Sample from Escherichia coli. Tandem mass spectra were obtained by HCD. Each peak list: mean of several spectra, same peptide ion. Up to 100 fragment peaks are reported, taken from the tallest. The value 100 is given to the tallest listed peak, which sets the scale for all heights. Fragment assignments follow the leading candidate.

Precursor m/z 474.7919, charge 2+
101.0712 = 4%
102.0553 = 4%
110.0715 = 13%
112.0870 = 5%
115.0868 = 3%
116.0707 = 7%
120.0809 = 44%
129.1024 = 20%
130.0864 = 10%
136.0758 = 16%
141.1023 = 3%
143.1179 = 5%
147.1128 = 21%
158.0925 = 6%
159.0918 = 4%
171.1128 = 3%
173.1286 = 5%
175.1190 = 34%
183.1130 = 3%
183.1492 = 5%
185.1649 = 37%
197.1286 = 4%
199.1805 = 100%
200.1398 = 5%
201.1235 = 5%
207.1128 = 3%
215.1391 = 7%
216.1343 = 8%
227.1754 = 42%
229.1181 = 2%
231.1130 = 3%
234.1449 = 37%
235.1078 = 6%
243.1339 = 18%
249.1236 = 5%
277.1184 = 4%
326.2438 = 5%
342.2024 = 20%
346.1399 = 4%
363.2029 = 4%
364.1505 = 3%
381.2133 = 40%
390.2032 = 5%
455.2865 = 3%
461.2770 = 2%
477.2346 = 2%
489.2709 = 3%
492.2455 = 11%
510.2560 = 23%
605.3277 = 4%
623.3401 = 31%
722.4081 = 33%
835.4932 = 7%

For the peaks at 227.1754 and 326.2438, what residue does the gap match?
The gap comes to 99.0684. The residue that fits is valine (V), residue mass 99.0684.

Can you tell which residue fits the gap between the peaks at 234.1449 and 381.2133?
A difference of 147.0684 is observed; it matches phenylalanine (F), residue mass 147.0684.

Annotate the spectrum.
147.11 = y_1, 234.14 = y_2, 381.21 = y_3, 510.26 = y_4, 623.34 = y_5, 722.41 = y_6, 835.49 = y_7, 227.18 = b_2, 326.24 = b_3, 129.10 = y_1-H2O, 130.09 = y_1-NH3, 216.13 = y_2-H2O, 363.20 = y_3-H2O, 492.25 = y_4-H2O, 605.33 = y_5-H2O, 199.18 = a_2, 207.11 = FS-CO internal, 215.14 = LE-CO internal, 235.11 = FS internal, 243.13 = LE internal, 249.12 = EF-CO internal, 277.12 = EF internal, 342.20 = VLE internal, 346.14 = EFS-H2O internal, 364.15 = EFS internal, 390.20 = LEF internal, 455.29 = LVLE internal, 477.23 = LEFS internal, 489.27 = VLEF internal, 102.06 = imm. E, 120.08 = imm. F

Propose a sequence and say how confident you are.
LLVLEFSK
How sure: 99%

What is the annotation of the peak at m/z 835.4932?
The ion y_7 accounts for m/z 835.4932: the last 7 residues (LVLEFSK), charge 1+.

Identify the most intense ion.
mz=199.1805; ion=a_2; description=the first 2 residues (LL), charge 1+, minus CO

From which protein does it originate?
Ubiquinone/menaquinone biosynthesis C-methyltransferase UbiE (ubiE, P0A887), residues 166 to 173.